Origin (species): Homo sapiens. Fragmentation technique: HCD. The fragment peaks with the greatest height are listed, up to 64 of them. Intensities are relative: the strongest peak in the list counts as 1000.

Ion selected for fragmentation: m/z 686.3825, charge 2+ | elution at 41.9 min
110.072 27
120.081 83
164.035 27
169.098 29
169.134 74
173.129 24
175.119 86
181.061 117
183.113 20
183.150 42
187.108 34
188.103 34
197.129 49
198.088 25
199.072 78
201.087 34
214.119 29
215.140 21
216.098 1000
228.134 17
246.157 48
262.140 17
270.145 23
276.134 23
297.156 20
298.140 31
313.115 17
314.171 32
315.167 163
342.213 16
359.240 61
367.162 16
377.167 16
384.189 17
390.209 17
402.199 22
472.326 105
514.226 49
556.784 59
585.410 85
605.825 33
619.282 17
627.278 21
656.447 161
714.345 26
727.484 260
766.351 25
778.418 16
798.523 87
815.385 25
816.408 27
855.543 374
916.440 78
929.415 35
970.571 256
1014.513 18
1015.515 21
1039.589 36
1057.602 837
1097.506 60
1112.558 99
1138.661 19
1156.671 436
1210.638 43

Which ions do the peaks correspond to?
216.098: b2, 1057.602: y11, 1156.671: y12, 855.543: y9, 727.484: y7, 970.571: y10, 315.167: b3, 656.447: y6, 472.326: y4, 798.523: y8, 175.119: y1, 585.410: y5, 199.072: b2-17, 359.240: y3, 246.157: y2, 1039.589: y11-18, 187.108: int(VS), 188.103: a2, 298.140: b3-17, 214.119: int(AAA), 169.098: int(VS-18), 198.088: b2-18, 402.199: b4, 627.278: b7-18, 297.156: b3-18, 1138.661: y12-18, 384.189: b4-18, 228.134: int(QV), 342.213: y3-17

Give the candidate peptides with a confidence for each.
SQVSDGAAAILLAR - 0.99

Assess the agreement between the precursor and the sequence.
The mass error is -1.0 ppm, as the calculated m/z is 686.3832.